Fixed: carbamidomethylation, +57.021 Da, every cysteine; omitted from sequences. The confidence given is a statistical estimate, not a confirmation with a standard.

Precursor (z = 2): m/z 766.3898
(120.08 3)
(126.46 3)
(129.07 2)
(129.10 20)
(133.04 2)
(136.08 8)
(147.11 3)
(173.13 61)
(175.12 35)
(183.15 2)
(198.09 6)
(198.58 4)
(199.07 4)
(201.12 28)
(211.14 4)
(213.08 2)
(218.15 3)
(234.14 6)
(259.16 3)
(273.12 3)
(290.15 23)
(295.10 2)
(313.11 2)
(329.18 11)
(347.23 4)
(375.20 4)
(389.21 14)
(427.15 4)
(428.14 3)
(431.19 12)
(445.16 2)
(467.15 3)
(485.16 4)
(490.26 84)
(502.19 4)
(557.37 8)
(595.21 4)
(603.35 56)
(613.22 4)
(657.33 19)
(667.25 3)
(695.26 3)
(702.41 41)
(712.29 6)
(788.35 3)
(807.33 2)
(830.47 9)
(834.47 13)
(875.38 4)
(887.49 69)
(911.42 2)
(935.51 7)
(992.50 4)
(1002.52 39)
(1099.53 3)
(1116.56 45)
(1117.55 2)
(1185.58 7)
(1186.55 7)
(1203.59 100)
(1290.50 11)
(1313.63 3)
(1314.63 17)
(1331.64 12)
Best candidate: SLQSNDGQVITVDR
Estimated probability: 99%
Formula: C62H106N20O25 | Theoretical neutral mass: 1530.7638 Da | Mass error: +0.8 ppm | Explained intensity: 77% | Source protein: E3 ubiquitin ligase complex SCF subunit (SMACR_01944, A0A8S8ZGP0) | Protein positions: 13-26 | Measured neutral mass: 1530.765 Da | Order taken from the database: S1-L2
Fragment assignments: [(1203.59, "y11"), (490.26, "y4"), (887.49, "y8"), (173.13, "a2"), (603.35, "y5"), (1116.56, "y10"), (702.41, "y6"), (1002.52, "y9"), (175.12, "y1"), (201.12, "b2"), (290.15, "y2"), (657.33, "y12-H2O²⁺"), (1314.63, "y12-NH3"), (389.21, "y3"), (1331.64, "y12"), (329.18, "b3"), (830.47, "y7"), (1185.58, "y11-H2O"), (1099.53, "y10-NH3"), (273.12, "y2-NH3"), (445.16, "QSND internal"), (911.42, "b9-H2O")]

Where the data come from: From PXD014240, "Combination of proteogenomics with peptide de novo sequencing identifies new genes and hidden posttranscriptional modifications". Sample source (organism): Sordaria macrospora. Conditions of this sample: strain: R19027 (wild type); genotype: wild type; genome: PRJNA391581; material: mycelium; time: 7 days; medium: BMM liquid medium; method: trypsin digestion, pH 8. Protein cleavage by trypsin.